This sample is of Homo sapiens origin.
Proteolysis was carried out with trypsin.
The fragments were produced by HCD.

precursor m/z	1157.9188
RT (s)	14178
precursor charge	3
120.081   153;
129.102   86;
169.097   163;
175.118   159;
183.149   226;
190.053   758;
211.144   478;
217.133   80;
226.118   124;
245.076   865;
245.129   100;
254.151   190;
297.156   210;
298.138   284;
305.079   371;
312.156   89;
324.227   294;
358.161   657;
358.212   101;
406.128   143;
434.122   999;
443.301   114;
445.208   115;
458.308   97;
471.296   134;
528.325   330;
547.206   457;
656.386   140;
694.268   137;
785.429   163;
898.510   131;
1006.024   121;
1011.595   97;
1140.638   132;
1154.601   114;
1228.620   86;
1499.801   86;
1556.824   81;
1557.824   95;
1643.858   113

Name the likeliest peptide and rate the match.
[+42.0106]-M[+15.9949]DELFPLIFPAEPAQASGPYVEIIEQPKQR
Reliability: 99%

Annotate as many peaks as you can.
imm. F 120.081
int. PA 169.097
y1 175.118
int. PL-28 183.149
b1 190.053
int. PL 211.144
int. FP-28 217.133
int. QP 226.118
int. DE 245.076
int. FP 245.129
int. PAQ 297.156
int. PAE 298.138
b2 305.079
int. PLI 324.227
int. DEL 358.161
int. LFP 358.212
a3 406.128
b3 434.122
int. FPAE 445.208
int. LFPL 471.296
y4 528.325
b4 547.206
y5 656.386
b5 694.268
y6 785.429
y7 898.510
y18^2+ 1006.024
y8 1011.595
y9 1140.638
y21^2+ 1154.601
y12 1499.801
y13 1556.824
y13 M+1 1557.824
y14 1643.858

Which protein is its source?
Transcription factor p65 (RELA, Q04206), residues 1 to 30.

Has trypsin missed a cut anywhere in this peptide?
The count is 1, after K28.

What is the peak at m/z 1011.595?
The signal at m/z 1011.595 corresponds to y8, namely the last 8 residues (IIEQPKQR), charge 1+.

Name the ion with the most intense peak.
Assignment for m/z 434.122: b3, i.e. the first 3 residues (MDE), charge 1+.